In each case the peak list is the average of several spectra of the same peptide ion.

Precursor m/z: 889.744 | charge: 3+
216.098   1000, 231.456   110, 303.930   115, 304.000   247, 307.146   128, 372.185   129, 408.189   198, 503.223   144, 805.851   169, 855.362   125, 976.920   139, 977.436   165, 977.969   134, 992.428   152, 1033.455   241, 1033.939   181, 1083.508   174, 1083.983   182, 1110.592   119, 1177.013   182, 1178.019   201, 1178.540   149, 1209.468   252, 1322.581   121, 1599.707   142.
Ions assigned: 307.146 y2, 408.189 y3, 855.362 y7, 992.428 y8, 1209.468 y10, 1322.581 y11, 805.851 y13++, 976.920 y16++, 1033.455 y17++, 1177.013 y20++, 216.098 b2, 372.185 b4, 503.223 b5, 977.436 y16++ isotope
Proposed sequence: SQVGMVLNLDKC(cam)IGC(cam)HTC(cam)SVTC(cam)K
Conf.: secure, 99%
Mods: carbamidomethylation on C12, carbamidomethylation on C15, carbamidomethylation on C18 and carbamidomethylation on C22
Chemical formula: C107H183N33O36S5
Matched intensity: 64%
Backbone bonds with an ion: 13 of 22
Residues the ladder does not order: S1-Q2, N8-D10, K11-C12, G14-C15, T17-V20, C22-K23

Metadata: Species sampled: Escherichia coli. Fragmented using HCD.